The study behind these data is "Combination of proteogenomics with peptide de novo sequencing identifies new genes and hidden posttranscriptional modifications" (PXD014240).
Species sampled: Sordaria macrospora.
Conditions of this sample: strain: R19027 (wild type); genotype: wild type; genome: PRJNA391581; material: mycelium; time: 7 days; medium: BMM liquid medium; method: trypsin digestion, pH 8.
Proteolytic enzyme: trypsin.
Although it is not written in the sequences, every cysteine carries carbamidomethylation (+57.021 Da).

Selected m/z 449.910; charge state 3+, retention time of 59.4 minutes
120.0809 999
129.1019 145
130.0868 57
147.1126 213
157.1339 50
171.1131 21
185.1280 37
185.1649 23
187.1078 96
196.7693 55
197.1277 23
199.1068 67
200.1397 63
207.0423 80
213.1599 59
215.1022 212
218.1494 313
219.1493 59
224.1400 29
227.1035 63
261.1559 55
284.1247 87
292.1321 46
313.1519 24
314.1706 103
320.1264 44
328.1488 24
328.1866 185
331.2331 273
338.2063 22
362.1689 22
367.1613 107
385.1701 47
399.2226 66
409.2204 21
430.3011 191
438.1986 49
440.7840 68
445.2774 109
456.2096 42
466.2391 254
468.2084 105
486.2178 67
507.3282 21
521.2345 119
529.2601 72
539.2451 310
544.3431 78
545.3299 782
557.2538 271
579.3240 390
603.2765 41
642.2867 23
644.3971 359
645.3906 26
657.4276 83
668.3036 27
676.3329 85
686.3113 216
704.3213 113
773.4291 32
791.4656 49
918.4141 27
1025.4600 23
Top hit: TPEGTAFVDVLAK
How sure: 99%
PTMs: none | Matched intensity: 77% | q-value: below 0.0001 | From protein: eIF-2-alpha kinase activator GCN1 (SMACR_07644, A0A8S8ZWV6) | Location: 806-818 | Organism: Sordaria macrospora
Ion assignments:
120.0809 imm(F)
129.1019 y1-H2O
130.0868 y1-NH3
147.1126 y1
157.1339 internal LA-CO
171.1131 a2
185.1280 internal LA
185.1649 internal VL-CO
187.1078 internal VD-CO
199.1068 b2
200.1397 y2-H2O
213.1599 internal VL
215.1022 internal VD
218.1494 y2
227.1035 internal PE
284.1247 internal PEG
314.1706 internal VDV
328.1488 b3
328.1866 internal DVL
331.2331 y3
362.1689 internal FVD
367.1613 b4-H2O
385.1701 b4
399.2226 internal DVLA
430.3011 y4
456.2096 internal PEGTA
468.2084 b5-H2O
486.2178 b5
529.2601 a6
539.2451 b6-H2O
545.3299 y5
557.2538 b6
603.2765 internal PEGTAF
644.3971 y6
676.3329 a7
686.3113 b7-H2O
704.3213 b7
791.4656 y7
918.4141 b9